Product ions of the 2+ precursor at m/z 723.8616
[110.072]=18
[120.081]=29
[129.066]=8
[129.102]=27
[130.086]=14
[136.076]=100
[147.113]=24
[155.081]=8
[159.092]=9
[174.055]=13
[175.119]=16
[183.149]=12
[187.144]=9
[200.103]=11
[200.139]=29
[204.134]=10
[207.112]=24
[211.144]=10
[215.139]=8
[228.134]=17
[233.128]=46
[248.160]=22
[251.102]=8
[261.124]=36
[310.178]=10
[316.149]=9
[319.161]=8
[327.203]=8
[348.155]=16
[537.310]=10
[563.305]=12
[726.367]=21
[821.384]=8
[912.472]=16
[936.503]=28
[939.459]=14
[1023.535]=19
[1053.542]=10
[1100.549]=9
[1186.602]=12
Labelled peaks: y1 = 147.113; y2 = 248.160; y5 = 563.305; y6 = 726.367; y8 = 936.503; y9 = 1023.535; y10 = 1186.602; b2 = 261.124; y1-H2O = 129.102; y1-NH3 = 130.086; a2 = 233.128; internal-PI-CO = 183.149; internal-PI = 211.144; internal-YS = 251.102; internal-SLD = 316.149; internal-PYS = 348.155; imm Y = 136.076
Top hit: YPYSPIYSLDTK
Certainty: very high
PTMs: none
Molecular formula: C69H99N13O21
Calculated monoisotopic mass: 1445.7078 Da
Intensity explained: 58%
Bond coverage: 7 of 11
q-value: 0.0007
From protein: Protein-glucosylgalactosylhydroxylysine glucosidase (LOC118273608, A0A9R0ENB5)
Protein's organism: Spodoptera frugiperda
Precursor neutral mass: 1445.709 Da
Peptide ends: one end was not made by the enzyme
Residues the ladder does not order: Y1-P2, P5-I6, S8-D10

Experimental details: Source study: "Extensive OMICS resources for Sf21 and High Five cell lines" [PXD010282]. Species listed for the study: Spodoptera frugiperda and Trichoplusia ni. The sample: strain: Sf21; material: cells; extract: tryptic peptides, high pH reversed-phase prefractionated; method: MaxQuant Andromeda peak list, HCD FTMS. Protease used: trypsin. Processing: isotope clusters collapsed and converted to charge 1; other peaks left as measured.